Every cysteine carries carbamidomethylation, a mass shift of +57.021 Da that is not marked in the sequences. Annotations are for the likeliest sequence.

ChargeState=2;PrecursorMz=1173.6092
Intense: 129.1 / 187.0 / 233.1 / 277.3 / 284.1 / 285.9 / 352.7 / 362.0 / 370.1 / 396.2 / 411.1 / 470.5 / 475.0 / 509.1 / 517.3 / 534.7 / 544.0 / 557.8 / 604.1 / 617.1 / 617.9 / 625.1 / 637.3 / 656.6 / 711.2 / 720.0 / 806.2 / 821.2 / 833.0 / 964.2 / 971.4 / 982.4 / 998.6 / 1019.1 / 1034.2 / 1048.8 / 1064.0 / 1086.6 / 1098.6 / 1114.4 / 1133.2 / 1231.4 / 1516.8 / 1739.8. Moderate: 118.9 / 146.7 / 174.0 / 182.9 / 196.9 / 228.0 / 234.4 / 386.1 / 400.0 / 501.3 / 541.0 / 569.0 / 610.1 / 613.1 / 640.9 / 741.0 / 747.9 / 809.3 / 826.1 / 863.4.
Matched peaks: y5 (501.3), y7 +PL (711.2), y9 +FL (971.4), y10 +D (1086.6), y17^2+ (964.2), b1 +(ac)-M (174.0), y1-H2O (129.1), y4-H2O (370.1), y8-H2O (806.2), y10-H2O^2+ or b4 (534.7)
Candidate: (ac)-MDMDLEQLKNDFLPLIAGIK (0.85)
PTMs: acetylation on the N-terminus; Theoretical neutral mass: 2345.2011 Da; Mass error: +1.2 ppm; Share of listed intensity explained: 19%; Bonds covered: 6 of 19; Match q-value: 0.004; Organism: Drosophila melanogaster; Neutral mass: 2345.204 Da

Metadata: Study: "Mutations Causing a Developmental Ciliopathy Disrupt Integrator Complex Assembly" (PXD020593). Organisms in this study: Drosophila melanogaster and Homo sapiens. Conditions of this sample: strain: S2. Proteins were proteolysed with trypsin. The spectra were recorded on Orbitrap Fusion. Low-resolution MS/MS; allow 0.5 m/z on fragment masses.